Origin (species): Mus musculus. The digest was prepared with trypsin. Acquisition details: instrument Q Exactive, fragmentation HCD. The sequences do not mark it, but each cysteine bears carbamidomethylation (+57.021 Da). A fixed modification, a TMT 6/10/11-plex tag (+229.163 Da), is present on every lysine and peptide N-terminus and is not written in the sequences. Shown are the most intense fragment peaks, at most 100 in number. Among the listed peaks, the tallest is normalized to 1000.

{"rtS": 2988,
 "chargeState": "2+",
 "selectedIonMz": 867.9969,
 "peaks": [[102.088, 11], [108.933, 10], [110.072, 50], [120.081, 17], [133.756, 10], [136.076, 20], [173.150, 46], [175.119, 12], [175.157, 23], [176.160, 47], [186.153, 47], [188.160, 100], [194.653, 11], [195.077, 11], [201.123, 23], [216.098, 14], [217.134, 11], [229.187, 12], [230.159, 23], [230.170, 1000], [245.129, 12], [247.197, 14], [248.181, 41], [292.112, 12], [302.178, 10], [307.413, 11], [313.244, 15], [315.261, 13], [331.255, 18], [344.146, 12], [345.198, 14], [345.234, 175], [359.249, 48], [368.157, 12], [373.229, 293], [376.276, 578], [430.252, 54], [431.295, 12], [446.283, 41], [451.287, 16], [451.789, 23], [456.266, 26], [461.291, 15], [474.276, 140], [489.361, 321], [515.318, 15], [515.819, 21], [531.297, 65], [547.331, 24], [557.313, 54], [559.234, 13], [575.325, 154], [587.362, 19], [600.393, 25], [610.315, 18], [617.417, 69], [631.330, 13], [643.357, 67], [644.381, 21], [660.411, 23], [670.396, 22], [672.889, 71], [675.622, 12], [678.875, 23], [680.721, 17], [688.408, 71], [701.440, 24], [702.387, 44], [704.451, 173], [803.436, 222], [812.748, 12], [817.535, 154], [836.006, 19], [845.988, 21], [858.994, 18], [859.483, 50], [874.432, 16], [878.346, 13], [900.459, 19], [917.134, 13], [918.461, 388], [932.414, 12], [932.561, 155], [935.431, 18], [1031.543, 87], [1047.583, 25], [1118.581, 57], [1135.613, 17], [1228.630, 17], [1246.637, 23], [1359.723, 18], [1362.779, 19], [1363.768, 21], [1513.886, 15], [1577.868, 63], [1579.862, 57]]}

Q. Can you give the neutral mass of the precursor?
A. 1733.979 Da, the result of (m/z minus 1.00728) times 2.

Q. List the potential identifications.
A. {"E[Methyl]TTLDDISQIK": "probable, 90%"}

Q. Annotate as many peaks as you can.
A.
376.276 → y1
489.361 → y2
617.417 → y3
704.451 → y4
817.535 → y5
932.561 → y6
1047.583 → y7
1362.779 → y10
373.229 → b1
474.276 → b2
575.325 → b3
688.408 → b4
803.436 → b5
918.461 → b6
1031.543 → b7
1118.581 → b8
1246.637 → b9
1359.723 → b10
359.249 → y1-NH3
600.393 → y3-NH3
672.889 → y10-H2O++
456.266 → b2-H2O
557.313 → b3-H2O
670.396 → b4-H2O
900.459 → b6-H2O
1228.630 → b9-H2O
345.234 → a1
446.283 → a2
547.331 → a3
660.411 → a4
858.994 → p-H2O++
859.483 → p-NH3++
201.123 → internal-IS
216.098 → internal-SQ
344.146 → internal-LDD
230.170 → intact tag

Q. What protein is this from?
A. Titin (Ttn, A2ASS6), residues 13423 to 13433.

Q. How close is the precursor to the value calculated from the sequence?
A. Calculated m/z 867.9981 implies an error of -1.4 ppm.